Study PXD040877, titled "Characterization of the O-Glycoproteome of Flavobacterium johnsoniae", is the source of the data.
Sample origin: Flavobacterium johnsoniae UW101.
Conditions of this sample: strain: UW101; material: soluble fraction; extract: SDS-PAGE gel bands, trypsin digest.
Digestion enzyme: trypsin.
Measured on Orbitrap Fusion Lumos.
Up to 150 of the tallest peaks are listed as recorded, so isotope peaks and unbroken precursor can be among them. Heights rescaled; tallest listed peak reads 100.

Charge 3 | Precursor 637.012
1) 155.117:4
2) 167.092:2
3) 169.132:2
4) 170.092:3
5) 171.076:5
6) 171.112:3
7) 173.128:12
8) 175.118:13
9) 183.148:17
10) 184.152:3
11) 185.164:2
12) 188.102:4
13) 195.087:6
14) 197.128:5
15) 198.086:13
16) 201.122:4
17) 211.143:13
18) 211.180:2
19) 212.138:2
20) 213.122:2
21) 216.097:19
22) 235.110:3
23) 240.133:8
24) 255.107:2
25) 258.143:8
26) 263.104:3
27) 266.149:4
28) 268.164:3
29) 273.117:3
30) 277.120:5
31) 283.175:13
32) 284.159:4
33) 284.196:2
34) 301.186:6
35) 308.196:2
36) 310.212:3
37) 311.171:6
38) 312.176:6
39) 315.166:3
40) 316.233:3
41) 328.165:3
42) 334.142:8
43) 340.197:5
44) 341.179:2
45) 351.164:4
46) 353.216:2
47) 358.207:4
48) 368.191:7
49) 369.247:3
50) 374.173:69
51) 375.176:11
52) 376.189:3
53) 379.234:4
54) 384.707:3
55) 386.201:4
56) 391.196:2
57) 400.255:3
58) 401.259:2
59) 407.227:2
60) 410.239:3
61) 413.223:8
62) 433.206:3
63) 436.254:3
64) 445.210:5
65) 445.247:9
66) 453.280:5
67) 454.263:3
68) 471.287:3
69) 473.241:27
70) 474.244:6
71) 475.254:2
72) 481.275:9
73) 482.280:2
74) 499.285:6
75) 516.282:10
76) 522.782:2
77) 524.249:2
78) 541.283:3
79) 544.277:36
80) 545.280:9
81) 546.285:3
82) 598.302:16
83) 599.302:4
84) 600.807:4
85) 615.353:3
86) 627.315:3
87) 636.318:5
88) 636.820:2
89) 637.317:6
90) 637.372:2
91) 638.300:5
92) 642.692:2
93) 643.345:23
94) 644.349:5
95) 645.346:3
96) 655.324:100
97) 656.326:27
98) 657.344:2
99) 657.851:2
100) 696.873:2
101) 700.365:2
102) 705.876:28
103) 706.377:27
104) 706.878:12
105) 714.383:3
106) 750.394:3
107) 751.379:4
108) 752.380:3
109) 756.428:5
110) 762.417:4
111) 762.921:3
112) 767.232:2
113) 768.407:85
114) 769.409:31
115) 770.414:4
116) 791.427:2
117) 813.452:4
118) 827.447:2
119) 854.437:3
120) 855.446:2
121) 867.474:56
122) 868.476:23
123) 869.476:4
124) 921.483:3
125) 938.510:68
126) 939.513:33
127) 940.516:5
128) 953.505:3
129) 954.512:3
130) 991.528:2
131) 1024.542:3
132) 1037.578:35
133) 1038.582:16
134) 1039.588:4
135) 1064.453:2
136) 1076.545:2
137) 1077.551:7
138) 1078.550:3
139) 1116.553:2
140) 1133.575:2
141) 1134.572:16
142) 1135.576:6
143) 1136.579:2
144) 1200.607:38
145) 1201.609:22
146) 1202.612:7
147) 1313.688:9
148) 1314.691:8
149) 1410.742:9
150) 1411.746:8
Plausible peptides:
#1 AGSLGLPLM(+31.99)VAVIGGQTHR, probability 0.90
Chemical formula: C82H141N25O25S
Share of listed intensity explained: 82%
Cleavages seen: 15 of 18
Precursor neutral mass: 1908.014 Da
Ions assigned: 175.118 y1, 312.176 y2, 413.223 y3, 541.283 y4, 598.302 y5, 655.324 y6, 328.165 y6^2, 768.407 y7, 384.707 y7^2, 867.474 y8, 938.510 y9, 1037.578 y10, 1200.607 y11, 600.807 y11^2, 1313.688 y12, 657.344 y12^2, 1410.742 y13, 705.876 y13^2, 762.417 y14^2, 216.097 b3, 386.201 b5, 499.285 b6, 524.249 y4-NH3, 750.394 y7-H2O, 751.379 y7-NH3, 921.483 y9-NH3, 696.873 y13-H2O^2, 198.086 b3-H2O, 311.171 b4-H2O, 368.191 b5-H2O, 481.275 b6-H2O, 854.437 b9-H2O, 953.505 b10-H2O, 1024.542 b11-H2O, 188.102 a3, 358.207 a5, 471.287 a6, 171.112 internal LG, 173.128 internal SL-CO, 183.148 internal LP-CO, 201.122 internal SL, 211.143 internal LP, 235.110 internal M(+31.99)V-CO, 240.133 internal GSL-H2O, 258.143 internal GSL, 263.104 internal M(+31.99)V, 268.164 internal GLP, 277.120 internal LM(+31.99), 284.196 internal LGL, 315.166 internal GSLG, 334.142 internal M(+31.99)VA, 374.173 internal PLM(+31.99), 376.189 internal LM(+31.99)V, 433.206 internal M(+31.99)VAV, 473.241 internal PLM(+31.99)V, 544.277 internal PLM(+31.99)VA, 643.345 internal PLM(+31.99)VAV, 184.152 internal LP-CO isotope, 375.176 internal PLM(+31.99) isotope, 474.244 internal PLM(+31.99)V isotope, 482.280 b6-H2O isotope, 545.280 internal PLM(+31.99)VA isotope, 546.285 internal PLM(+31.99)VA 2nd isotope, 599.302 y5 isotope, 644.349 internal PLM(+31.99)VAV isotope, 656.326 y6 isotope, 657.851 y12^2 isotope, 706.377 y13^2 isotope, 706.878 y13^2 2nd isotope, 752.380 y7-NH3 isotope, 762.921 y14^2 isotope, 769.409 y7 isotope, 770.414 y7 2nd isotope, 855.446 b9-H2O isotope, 868.476 y8 isotope, 869.476 y8 2nd isotope, 939.513 y9 isotope, 940.516 y9 2nd isotope, 954.512 b10-H2O isotope, 1038.582 y10 isotope, 1039.588 y10 2nd isotope, 1201.609 y11 isotope, 1202.612 y11 2nd isotope, 1314.691 y12 isotope, 1411.746 y13 isotope